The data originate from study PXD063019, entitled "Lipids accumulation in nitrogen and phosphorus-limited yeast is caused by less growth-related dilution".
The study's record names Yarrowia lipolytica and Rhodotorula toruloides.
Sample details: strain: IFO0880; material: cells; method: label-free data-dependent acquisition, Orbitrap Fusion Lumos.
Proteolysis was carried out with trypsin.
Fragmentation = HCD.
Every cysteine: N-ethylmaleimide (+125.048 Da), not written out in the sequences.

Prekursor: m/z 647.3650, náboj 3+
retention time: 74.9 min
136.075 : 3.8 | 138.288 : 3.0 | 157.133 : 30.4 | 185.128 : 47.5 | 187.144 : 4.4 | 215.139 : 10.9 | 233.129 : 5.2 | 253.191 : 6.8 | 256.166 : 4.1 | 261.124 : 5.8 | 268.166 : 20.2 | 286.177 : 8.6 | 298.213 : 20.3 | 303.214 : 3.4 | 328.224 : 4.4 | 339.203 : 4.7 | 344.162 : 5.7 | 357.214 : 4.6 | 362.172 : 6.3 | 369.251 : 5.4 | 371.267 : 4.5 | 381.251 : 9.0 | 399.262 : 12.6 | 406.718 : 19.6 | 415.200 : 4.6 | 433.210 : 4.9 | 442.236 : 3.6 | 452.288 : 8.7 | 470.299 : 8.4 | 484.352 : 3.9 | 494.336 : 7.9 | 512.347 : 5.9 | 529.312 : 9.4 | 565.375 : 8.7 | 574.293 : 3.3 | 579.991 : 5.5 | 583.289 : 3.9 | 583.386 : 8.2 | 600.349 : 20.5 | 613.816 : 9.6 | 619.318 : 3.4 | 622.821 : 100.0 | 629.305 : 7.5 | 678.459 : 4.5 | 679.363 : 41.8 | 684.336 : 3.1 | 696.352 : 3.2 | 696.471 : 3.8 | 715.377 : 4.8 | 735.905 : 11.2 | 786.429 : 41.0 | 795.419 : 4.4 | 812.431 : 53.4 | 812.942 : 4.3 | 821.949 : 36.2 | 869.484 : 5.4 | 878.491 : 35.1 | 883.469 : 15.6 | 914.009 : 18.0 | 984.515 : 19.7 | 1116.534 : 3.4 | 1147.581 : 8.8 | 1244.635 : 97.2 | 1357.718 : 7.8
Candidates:
- IALATLLPYTAPDAPERK | 99%
Chemical formula: C89H146N22O26; Calculated mass: 1939.0779 Da; Matched intensity: 91%; Bonds covered: 15 of 17; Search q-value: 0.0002; Residues the ladder does not order: P15-E16, R17-K18
Assigned peaks: 136.075 is imm Y | 157.133 is a2 | 185.128 is b2 | 187.144 is int TL-CO | 215.139 is int TL | 233.129 is int PY-CO | 256.166 is int ALA | 261.124 is int PY | 268.166 is int LAT-H2O | 286.177 is int LAT | 298.213 is b3 | 303.214 is y2 | 328.224 is int TLL | 344.162 is int PYT-H2O | 357.214 is int ALAT | 362.172 is int PYT | 369.251 is b4 | 399.262 is int LATL | 406.718 is y7 2+ | 433.210 is int PYTA | 442.236 is y8 2+ | 452.288 is b5-H2O | 470.299 is b5 | 529.312 is y4 | 565.375 is b6-H2O | 574.293 is y10 2+ | 583.386 is b6 | 600.349 is y5 | 613.816 is y11-H2O 2+ | 622.821 is y11 2+ | 678.459 is b7-H2O | 679.363 is y12 2+ | 696.471 is b7 | 715.377 is y6 | 735.905 is y13 2+ | 786.429 is y14 2+ | 812.431 is y7 | 812.942 is y15-H2O 2+ | 821.949 is y15 2+ | 869.484 is y16-H2O 2+ | 878.491 is y16 2+ | 883.469 is y8 | 914.009 is y17 2+ | 984.515 is y9 | 1147.581 is y10 | 1244.635 is y11 | 1357.718 is y12